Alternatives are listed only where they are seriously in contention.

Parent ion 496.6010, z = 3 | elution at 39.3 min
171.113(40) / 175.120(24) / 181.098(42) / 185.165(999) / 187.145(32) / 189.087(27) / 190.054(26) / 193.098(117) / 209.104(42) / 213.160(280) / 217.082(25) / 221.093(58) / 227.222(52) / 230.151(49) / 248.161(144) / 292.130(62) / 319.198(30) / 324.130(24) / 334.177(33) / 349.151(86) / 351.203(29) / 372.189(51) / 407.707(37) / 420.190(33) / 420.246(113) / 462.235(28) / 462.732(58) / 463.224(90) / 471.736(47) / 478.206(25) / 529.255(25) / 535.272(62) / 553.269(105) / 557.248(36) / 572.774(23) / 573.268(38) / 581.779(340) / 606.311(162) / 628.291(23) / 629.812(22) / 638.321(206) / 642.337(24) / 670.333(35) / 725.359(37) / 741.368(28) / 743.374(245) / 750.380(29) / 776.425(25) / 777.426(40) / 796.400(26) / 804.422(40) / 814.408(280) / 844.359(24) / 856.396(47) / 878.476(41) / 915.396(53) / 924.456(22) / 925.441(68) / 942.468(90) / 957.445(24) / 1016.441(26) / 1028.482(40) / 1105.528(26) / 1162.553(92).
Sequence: LVIGYQAHADTATK
Conf.: confident, 99%
Elemental formula: C66H106N18O21 | Precursor error: +2.1 ppm | Backbone bonds with an ion: 11 of 13 | Species: Danio rerio | Measured neutral mass: 1486.781 Da | Order not fixed by the main ion series: L1-V2, T13-K14
Labelled peaks:
248.16  y2
319.20  y3
420.25  y4
535.27  y5
606.31  y6
743.37  y7
372.19  y7 2+
814.41  y8
407.71  y8 2+
942.47  y9
471.74  y9 2+
1105.53  y10
553.27  y10 2+
1162.55  y11
581.78  y11 2+
638.32  y12 2+
213.16  b2
230.15  y2-H2O
725.36  y7-H2O
796.40  y8-H2O
924.46  y9-H2O
925.44  y9-NH3
462.73  y9-H2O 2+
463.22  y9-NH3 2+
572.77  y11-H2O 2+
573.27  y11-NH3 2+
629.81  y12-NH3 2+
185.17  a2
171.11  internal IG
189.09  internal DT-CO
193.10  internal GY-CO
209.10  internal AH
217.08  internal DT
221.09  internal GY
292.13  internal YQ
324.13  internal HAD
334.18  internal IGY
349.15  internal GYQ
420.19  internal GYQA
462.24  internal IGYQ

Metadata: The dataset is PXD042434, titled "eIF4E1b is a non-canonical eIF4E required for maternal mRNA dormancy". The sample under study is from Danio rerio. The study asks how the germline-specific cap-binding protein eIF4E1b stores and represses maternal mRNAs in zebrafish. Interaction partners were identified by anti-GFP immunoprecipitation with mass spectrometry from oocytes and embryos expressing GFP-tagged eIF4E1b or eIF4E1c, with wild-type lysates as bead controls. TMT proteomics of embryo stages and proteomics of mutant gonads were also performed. Digestion of the proteins employed trypsin. Frag. method: HCD.